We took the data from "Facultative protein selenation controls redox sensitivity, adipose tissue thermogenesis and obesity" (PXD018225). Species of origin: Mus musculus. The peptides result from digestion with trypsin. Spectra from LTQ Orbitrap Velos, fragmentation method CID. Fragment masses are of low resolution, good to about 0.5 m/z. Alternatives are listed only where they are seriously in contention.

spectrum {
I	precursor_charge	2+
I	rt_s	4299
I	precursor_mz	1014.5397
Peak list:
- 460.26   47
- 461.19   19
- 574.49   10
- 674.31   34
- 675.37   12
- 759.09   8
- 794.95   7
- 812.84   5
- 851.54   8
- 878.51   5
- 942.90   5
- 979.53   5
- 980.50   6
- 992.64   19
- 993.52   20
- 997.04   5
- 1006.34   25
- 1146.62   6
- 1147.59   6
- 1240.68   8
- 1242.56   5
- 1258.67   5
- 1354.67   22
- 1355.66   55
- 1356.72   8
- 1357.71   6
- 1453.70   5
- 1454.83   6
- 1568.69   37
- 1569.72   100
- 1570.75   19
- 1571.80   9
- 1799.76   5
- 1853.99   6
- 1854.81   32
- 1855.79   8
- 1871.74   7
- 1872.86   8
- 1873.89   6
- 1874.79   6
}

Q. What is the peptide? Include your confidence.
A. C(nem)VIALQEK(tmt)DVDGLDR
Match confidence: near certain, 99%

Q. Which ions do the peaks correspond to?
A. 460.26 -> y4, 461.19 -> y4 13C, 674.31 -> y6, 675.37 -> y6 13C, 759.09 -> y11++, 1006.34 -> precursor-NH3++, 1146.62 -> y8, 1258.67 -> y9-NH3, 1354.67 -> b9, 1453.70 -> b10, 1568.69 -> b11, 1853.99 -> b14

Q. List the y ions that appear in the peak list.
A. y4, y6, y8 and y11.